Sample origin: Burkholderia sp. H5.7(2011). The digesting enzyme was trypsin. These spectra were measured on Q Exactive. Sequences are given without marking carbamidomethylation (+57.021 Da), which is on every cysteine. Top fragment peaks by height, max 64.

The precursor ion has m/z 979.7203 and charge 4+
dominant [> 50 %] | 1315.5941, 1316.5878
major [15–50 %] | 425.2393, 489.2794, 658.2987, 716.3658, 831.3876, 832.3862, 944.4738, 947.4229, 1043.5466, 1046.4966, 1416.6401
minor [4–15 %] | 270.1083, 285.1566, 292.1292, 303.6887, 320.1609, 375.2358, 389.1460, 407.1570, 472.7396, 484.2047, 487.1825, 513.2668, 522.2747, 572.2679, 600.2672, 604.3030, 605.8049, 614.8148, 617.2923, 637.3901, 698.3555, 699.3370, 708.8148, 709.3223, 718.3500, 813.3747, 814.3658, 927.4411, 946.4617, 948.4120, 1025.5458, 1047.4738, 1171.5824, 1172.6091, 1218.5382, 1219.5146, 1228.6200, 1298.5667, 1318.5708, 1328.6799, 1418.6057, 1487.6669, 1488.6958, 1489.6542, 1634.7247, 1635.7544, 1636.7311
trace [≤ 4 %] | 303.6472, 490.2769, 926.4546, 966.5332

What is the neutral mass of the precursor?
3914.852 Da = 4 × (m/z − 1.00728).

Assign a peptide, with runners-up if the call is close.
QYDPIVDLVQGVTADNYFGSVFATPGDVDNNDNSLR (secure, 99%)

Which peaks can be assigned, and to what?
1316.5878 = y12 isotope, 1315.5941 = y12, 658.2987 = y12++, 832.3862 = y7, 944.4738 = b8, 1043.5466 = b9, 831.3876 = b7, 947.4229 = y8, 489.2794 = y4, 716.3658 = b6, 425.2393 = internal DPIV, 1416.6401 = y13, 1046.4966 = y9, 600.2672 = b5-NH3, 617.2923 = b5, 1218.5382 = y11, 1298.5667 = y12-NH3, 709.3223 = y13++ isotope, 1228.6200 = b11, 1487.6669 = y14, 270.1083 = internal PGD, 718.3500 = y6, 407.1570 = b3, 604.3030 = y5, 813.3747 = b7-H2O, 375.2358 = y3, 1634.7247 = y15, 285.1566 = internal VQG, 708.8148 = y13++, 814.3658 = b7-NH3, 487.1825 = b4-NH3, 320.1609 = internal FAT, 698.3555 = b6-H2O, 292.1292 = b2, 484.2047 = internal PGDVD, 1171.5824 = b10, 699.3370 = b6-NH3, 1025.5458 = b9-H2O, 637.3901 = internal PIVDLV, 389.1460 = b3-H2O, 927.4411 = b8-NH3, 926.4546 = b8-H2O

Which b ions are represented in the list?
b2, b3, b5, b6, b7, b8, b9, b10 and b11.